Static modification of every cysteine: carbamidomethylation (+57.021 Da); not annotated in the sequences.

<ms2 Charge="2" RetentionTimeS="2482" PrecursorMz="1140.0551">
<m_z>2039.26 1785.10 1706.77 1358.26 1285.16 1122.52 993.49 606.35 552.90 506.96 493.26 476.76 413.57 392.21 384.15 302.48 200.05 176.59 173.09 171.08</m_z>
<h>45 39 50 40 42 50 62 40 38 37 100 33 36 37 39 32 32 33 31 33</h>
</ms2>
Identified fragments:
392.21	y4
493.26	y5
606.35	y6
993.49	y10
1122.52	y11
173.09	b2
Candidate sequences: {"TAQGAGSADVSLVEGSNEITGSTK": "highly likely"}
Molecular formula: C92H155N27O40
Precursor error: +1.4 ppm
Bonds covered: 6 of 23
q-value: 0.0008
Observed mass: 2278.096 Da
Residues whose order the peaks leave open: T1-A2, Q3-V13, G15-E18, G21-K24

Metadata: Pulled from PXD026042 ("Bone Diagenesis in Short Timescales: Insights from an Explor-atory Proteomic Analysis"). Organism of origin: Rattus rattus. Proteolysis was carried out with trypsin. Instrument | Q Exactive HF.